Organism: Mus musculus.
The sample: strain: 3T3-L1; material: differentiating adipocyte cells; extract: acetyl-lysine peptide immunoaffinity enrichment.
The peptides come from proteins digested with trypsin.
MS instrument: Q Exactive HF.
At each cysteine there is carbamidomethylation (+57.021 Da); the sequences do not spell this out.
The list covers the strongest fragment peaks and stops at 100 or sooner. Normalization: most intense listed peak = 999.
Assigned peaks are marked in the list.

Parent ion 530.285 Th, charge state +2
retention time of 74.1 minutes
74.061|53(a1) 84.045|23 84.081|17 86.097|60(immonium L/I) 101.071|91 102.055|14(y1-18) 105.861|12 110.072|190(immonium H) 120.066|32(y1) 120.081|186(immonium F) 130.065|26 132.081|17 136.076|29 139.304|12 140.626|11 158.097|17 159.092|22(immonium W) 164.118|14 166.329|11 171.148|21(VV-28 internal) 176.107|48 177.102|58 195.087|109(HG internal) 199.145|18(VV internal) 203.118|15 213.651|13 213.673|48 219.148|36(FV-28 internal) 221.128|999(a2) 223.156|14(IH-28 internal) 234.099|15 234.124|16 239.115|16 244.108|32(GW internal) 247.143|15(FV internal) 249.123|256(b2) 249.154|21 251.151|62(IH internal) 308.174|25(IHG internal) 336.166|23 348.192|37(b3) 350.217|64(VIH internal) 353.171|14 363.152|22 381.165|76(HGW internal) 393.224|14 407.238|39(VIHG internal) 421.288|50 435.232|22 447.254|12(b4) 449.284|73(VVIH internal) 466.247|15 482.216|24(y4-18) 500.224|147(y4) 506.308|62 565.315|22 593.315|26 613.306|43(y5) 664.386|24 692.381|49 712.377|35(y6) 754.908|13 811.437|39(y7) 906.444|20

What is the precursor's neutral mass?
A neutral mass of 1058.555 Da follows from (m/z − 1.00728) × 2.

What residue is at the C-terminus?
Residue: threonine (T).

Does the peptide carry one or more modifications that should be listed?
None to report.

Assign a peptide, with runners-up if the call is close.
TFVVIHGWT, probability 95%

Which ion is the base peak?
The ion observed at m/z 221.128 is a2. It represents the first 2 residues (TF), charge 1+, minus CO.